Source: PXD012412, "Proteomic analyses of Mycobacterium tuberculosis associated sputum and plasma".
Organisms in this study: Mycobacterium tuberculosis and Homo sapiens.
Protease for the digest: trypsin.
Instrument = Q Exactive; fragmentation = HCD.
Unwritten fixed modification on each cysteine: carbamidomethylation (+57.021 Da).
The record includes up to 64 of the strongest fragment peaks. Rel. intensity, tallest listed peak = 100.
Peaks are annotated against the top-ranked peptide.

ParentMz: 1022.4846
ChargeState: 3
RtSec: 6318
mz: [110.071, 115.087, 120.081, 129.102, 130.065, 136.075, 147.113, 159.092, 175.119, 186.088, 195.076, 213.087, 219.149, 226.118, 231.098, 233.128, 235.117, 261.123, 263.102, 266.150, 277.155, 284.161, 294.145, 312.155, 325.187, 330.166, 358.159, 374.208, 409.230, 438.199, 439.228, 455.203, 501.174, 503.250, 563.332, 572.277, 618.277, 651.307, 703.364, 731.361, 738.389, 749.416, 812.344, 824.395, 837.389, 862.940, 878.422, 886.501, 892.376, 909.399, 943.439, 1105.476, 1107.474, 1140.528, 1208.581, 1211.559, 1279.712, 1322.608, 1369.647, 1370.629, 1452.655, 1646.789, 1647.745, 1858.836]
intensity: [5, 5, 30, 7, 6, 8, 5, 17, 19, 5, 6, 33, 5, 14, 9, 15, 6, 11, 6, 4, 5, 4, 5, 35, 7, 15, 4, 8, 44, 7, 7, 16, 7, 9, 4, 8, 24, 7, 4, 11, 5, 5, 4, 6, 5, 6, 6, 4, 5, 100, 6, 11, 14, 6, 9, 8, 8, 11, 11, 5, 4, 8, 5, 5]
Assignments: 175.119 (y1), 409.230 (y3), 812.344 (y6), 909.399 (y7), 455.203 (y7^2), 1322.608 (y10), 1646.789 (y13), 231.098 (b2), 330.166 (b3), 892.376 (y7-17), 213.087 (b2-18), 312.155 (b3-18), 226.118 (internal PQ), 233.128 (internal PY-28), 235.117 (internal PH), 261.123 (internal PY), 277.155 (internal YL), 325.187 (internal PQV), 358.159 (internal LED), 374.208 (internal PYL), 438.199 (internal PDPQ), 439.228 (internal PQVN), 501.174 (internal PCQD), 503.250 (internal PYLE), 618.277 (internal PYLED), 651.307 (internal PDPQVN), 731.361 (internal PYLEDI), 738.389 (internal PQVNWI), 110.071 (Imm-H), 120.081 (Imm-F), 136.075 (Imm-Y), 159.092 (Imm-W)
Best hit: ETVFPYLEDIPDPQVNWIPCQDPHR (0.90)
Mods: only the fixed ones
Matched intensity: 72%
Backbone bonds with an ion: 8 of 24
Protein match: Pantetheine hydrolase VNN2 (VNN2, O95498)
Species: Homo sapiens
Neutral mass: 3064.432 Da